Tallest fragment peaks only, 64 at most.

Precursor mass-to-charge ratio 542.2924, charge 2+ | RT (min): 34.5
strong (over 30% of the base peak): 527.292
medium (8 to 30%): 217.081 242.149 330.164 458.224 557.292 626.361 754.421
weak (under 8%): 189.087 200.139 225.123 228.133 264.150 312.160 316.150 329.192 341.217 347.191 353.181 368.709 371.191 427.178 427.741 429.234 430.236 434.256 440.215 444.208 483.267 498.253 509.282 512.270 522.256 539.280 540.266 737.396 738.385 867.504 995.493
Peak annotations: a2 (189.087); int(QV-28) (200.139); b2 (217.081); int(QV) (228.133); int(LQ) (242.149); y5(2+) (264.150); y3 (329.192); b3 (330.164); int(LQV) (341.217); int(PTPG) (353.181); y7-18(2+) (368.709); int(ELQ) (371.191); y4 (430.236); y8(2+) (434.256); b4-18 (440.215); b4 (458.224); y5-18 (509.282); y5 (527.292); b5-18 (539.280); b5-17 (540.266); b5 (557.292); y6 (626.361); y7 (754.421); y8 (867.504)
Ranking:
1. SELQVPTPGR, probability 99%
Mods: none; Monoisotopic mass: 1082.5720 Da; Error: -1.6 ppm; From protein: Protein VAC14 homolog (VAC14, Q08AM6); Position in protein: 493-502; Neutral mass: 1082.570 Da; Order not shown by the fragments: S1-E2, P8-R10

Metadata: Organism: Homo sapiens. Precursors were fragmented using HCD.